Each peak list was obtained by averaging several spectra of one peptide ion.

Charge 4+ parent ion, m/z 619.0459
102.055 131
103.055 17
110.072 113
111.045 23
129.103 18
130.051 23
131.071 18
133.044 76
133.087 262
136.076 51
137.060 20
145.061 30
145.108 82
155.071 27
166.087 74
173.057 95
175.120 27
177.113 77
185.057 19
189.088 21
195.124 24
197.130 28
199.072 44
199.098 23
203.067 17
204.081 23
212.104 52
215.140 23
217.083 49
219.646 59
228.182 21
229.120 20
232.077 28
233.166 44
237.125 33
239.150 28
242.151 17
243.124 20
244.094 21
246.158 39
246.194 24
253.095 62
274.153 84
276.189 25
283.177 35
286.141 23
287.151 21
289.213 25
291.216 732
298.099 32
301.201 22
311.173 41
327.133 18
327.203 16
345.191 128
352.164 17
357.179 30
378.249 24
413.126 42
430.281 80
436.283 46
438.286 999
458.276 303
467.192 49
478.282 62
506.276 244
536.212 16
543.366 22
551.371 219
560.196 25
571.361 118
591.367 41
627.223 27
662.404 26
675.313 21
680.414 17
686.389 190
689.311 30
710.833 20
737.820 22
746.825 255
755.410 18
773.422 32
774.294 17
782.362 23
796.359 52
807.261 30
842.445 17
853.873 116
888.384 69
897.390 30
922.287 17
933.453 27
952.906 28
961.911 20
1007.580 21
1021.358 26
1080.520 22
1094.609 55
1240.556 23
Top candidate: [+144.1021]-EALLDSC[+57.0215]FC[+57.0215]HDVDSELFK[+144.1021] (prob. 0.99)
Calculated monoisotopic mass: 2472.1545 Da | Explained intensity: 69% | Bonds covered: 17 of 17 | Stretches of unproven order: none
Assigned peaks: Imm-E 102.06 | Imm-H 110.07 | Imm-C(cam) 133.04 | whole tag 145.11 | internal DS-H2O 185.06 | internal SE-CO 189.09 | internal SE-H2O 199.07 | internal DS 203.07 | internal SE 217.08 | y2²⁺ 219.65 | internal LD 229.12 | a1 246.16 | internal HD 253.10 | b1 274.15 | y3²⁺ 276.19 | y1 291.22 | internal C[+57.0215]H 298.10 | b2 345.19 | internal HDV 352.16 | internal C[+57.0215]HD 413.13 | a3 430.28 | y2 438.29 | b3 458.28 | internal HDVD 467.19 | a4 543.37 | y3 551.37 | internal FC[+57.0215]HD 560.20 | b4 571.36 | y4-H2O 662.40 | y4 680.41 | b5 686.39 | b10²⁺ 689.31 | b11-H2O²⁺ 737.82 | b11²⁺ 746.83 | b6-H2O 755.41 | b6 773.42 | b12²⁺ 796.36 | b13²⁺ 853.87 | b14-H2O²⁺ 888.38 | b14²⁺ 897.39 | b7 933.45 | b15-H2O²⁺ 952.91 | b15²⁺ 961.91 | b8 1080.52 | b9 1240.56

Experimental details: This sample is of Plasmodium falciparum origin. Fragmented using HCD.